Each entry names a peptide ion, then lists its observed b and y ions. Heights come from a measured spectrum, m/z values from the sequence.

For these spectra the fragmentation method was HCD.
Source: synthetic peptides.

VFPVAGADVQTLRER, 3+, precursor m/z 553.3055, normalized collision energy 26
247.1441/15 [b2]
451.2643/8 [y7++]
572.8071/13 [y10++]
608.3256/57 [y11++]
657.8599/15 [y12++]
706.3862/100 [y13++]

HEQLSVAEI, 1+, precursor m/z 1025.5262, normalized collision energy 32
267.1088/100 [b2]
395.1674/80 [b3]
508.2514/83 [b4]
595.2834/66 [b5]
694.3519/48 [b6]
765.3890/51 [b7]
894.4316/49 [b8]

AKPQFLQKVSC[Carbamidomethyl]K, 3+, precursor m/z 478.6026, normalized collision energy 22
200.1394/11 [b2]
493.2439/1 [y4]
617.8343/100 [y10++]

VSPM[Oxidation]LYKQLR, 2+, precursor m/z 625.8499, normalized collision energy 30
175.1190/2 [y1]
187.1077/4 [b2]
416.2616/2 [y3]
484.2733/3 [y7++]
532.7997/100 [y8++]
576.3157/19 [y9++]
707.4199/8 [y5]
820.5040/9 [y6]
967.5394/2 [y7]
1064.5922/6 [y8]

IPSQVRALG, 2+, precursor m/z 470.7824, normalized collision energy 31
189.1234/1 [y2]
211.1441/6 [b2]
376.7243/10 [b7++]
414.2403/100 [y8++]
416.2616/6 [y4]
515.3300/13 [y5]
643.3886/24 [y6]
730.4206/87 [y7]
752.4413/1 [b7]
827.4734/58 [y8]

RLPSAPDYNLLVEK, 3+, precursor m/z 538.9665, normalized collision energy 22
147.1128/4 [y1]
270.1924/1 [b2]
276.1554/5 [y2]
311.6872/1 [b6++]
358.2211/1 [y6++]
369.2007/1 [b7++]
375.2238/8 [y3]
439.7527/4 [y7++]
450.7323/4 [b8++]
454.2773/8 [b4]
488.3079/12 [y4]
507.7538/6 [b9++]
525.3143/85 [b5]
545.7926/100 [y9++]
564.2958/9 [b10++]
581.3112/3 [y10++]
601.3920/10 [y5]
620.8379/3 [b11++]
670.3721/1 [b12++]
715.4349/13 [y6]
737.3940/14 [b7]
878.4982/8 [y7]
900.4574/3 [b8]
993.5251/8 [y8]
1014.5003/4 [b9]
1090.5779/6 [y9]

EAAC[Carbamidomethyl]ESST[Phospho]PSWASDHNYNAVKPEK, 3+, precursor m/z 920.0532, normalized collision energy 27
201.0870/13 [b2]
272.1241/11 [b3]
373.2082/39 [y3]
432.1548/10 [b4]
501.3031/7 [y4]
561.1973/7 [b5]
600.3120/7 [y10++]
701.3415/9 [y12++]
736.8600/14 [y13++]
921.9421/100 [y16++]
1055.9651/15 [y18++]
1099.4811/51 [y19++]
1164.0024/24 [y20++]
1244.0177/10 [y21++]

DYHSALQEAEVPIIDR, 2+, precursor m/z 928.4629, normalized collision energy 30
175.1190/58 [y1]
290.1459/11 [y2]
403.2299/12 [y3]
416.1565/94 [b3]
503.1885/50 [b4]
574.2256/53 [b5]
613.3668/100 [y5]
687.3097/52 [b6]
712.4352/43 [y6]
789.4177/62 [y14++]
841.4778/29 [y7]
870.9494/12 [y15++]
912.5149/66 [y8]
944.4108/25 [b8]
1015.4479/15 [b9]
1041.5575/75 [y9]
1144.4906/25 [b10]
1169.6161/95 [y10]
1243.5590/29 [b11]
1282.7002/95 [y11]
1353.7373/72 [y12]
1440.7693/94 [y13]

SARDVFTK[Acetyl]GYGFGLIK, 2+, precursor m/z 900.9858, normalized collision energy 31
147.1128/86 [y1]
260.1969/70 [y2]
373.2809/11 [y3]
430.2045/10 [b4]
430.3024/46 [y4]
502.7616/8 [b9++]
529.2729/14 [b5]
577.3708/23 [y5]
612.8040/34 [b11++]
634.3923/38 [y6]
676.3413/32 [b6]
686.3383/10 [b12++]
714.8489/35 [b13++]
771.3910/9 [b14++]
777.3890/10 [b7]
797.4556/9 [y7]
854.4771/42 [y8]
947.4945/52 [b8]
1004.5160/54 [b9]
1024.5826/15 [y9]
1125.6302/11 [y10]
1167.5793/57 [b10]
1224.6007/61 [b11]
1272.6987/10 [y11]
1428.6907/96 [b13]
1541.7747/100 [b14]
1654.8588/37 [b15]

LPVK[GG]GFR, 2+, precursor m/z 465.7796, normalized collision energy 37
175.1190/19 [y1]
211.1441/14 [b2]
310.2125/1 [b3]
311.1770/2 [y4++]
322.1874/4 [y2]
360.7112/5 [y5++]
379.2088/44 [y3]
409.2376/90 [y6++]
621.3467/100 [y4]
720.4152/99 [y5]
817.4679/88 [y6]

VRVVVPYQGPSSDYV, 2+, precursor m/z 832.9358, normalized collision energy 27
256.1768/2 [b2]
281.1496/10 [y2]
355.2452/2 [b3]
454.3136/12 [b4]
499.7927/2 [b9++]
553.3820/100 [b5]
650.4348/2 [b6]
667.2933/8 [y6]
692.8646/3 [b13++]
724.3148/16 [y7]
774.3963/7 [b14++]
813.4981/10 [b7]
852.3734/5 [y8]
941.5567/28 [b8]
998.5782/13 [b9]
1112.4895/34 [y10]
1182.6630/3 [b11]
1211.5579/4 [y11]
1269.6949/2 [b12]
1384.7219/10 [b13]

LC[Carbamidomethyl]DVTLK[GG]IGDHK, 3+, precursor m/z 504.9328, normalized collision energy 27
147.1128/10 [y1]
274.1220/23 [b2]
284.1717/19 [y2]
285.1557/1 [y5++]
389.1489/9 [b3]
399.1987/3 [y3]
406.2247/8 [y6++]
456.2201/25 [y4]
462.7667/7 [y7++]
472.7471/2 [b7++]
488.2173/7 [b4]
513.2905/20 [y8++]
562.8248/15 [y9++]
569.3042/35 [y5]
589.2650/6 [b5]
615.3134/2 [b10++]
620.3382/88 [y10++]
683.8428/2 [b11++]
700.3536/100 [y11++]
702.3491/5 [b6]
811.4421/16 [y6]
924.5261/7 [y7]
944.4870/5 [b7]
1025.5739/12 [y8]
1124.6422/2 [y9]